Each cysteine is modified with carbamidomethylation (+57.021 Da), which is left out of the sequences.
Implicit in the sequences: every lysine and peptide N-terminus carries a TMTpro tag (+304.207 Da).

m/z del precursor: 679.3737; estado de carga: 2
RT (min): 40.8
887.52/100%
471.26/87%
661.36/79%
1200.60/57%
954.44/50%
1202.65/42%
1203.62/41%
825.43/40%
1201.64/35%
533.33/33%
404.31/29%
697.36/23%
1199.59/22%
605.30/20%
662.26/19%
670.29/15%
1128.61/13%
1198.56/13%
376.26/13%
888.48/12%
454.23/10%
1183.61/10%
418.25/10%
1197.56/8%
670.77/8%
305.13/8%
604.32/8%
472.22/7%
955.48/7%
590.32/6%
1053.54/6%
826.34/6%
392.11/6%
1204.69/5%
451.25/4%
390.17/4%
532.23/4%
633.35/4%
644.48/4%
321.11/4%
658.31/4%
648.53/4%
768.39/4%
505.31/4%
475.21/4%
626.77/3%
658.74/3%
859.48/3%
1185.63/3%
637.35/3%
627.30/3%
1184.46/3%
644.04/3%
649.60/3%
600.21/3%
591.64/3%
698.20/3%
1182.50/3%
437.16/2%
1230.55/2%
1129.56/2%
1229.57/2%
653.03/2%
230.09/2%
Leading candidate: VEGAPEPQAR
ID confidence: confident
Modified residues: only the fixed ones
Formula: C52[13C]7H97N15[15N]2O19
Theoretical neutral mass: 1356.7322 Da
Precursor mass error: +0.5 ppm
Explained intensity: 60%
Observed mass: 1356.733 Da
Order not shown by the fragments: P7-A9
Peak assignments:
mz,ion
471.26,y4
600.21,y5
697.36,y6
768.39,y7
825.43,y8
954.44,y9
404.31,b1
533.33,b2
590.32,b3
661.36,b4
887.52,b6
1183.61,b9
454.23,y4-NH3
376.26,a1
505.31,a2
633.35,a4
859.48,a6
670.29,parent-H2O++
472.22,y4 isotope
662.26,b4 isotope
698.20,y6 isotope
826.34,y8 isotope
888.48,b6 isotope
955.48,y9 isotope
1184.46,b9 isotope

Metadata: The biological source of the sample is Streptomyces formicae. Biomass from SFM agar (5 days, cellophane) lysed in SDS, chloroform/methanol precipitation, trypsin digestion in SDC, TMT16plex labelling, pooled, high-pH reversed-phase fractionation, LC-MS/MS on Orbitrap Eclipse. The sample: material: whole-cell biomass; medium: SFM agar; time: 5 days growth. Cleavage enzyme: trypsin. Instrument: Orbitrap Eclipse, CID. Fragment m/z values are accurate only to about 0.5.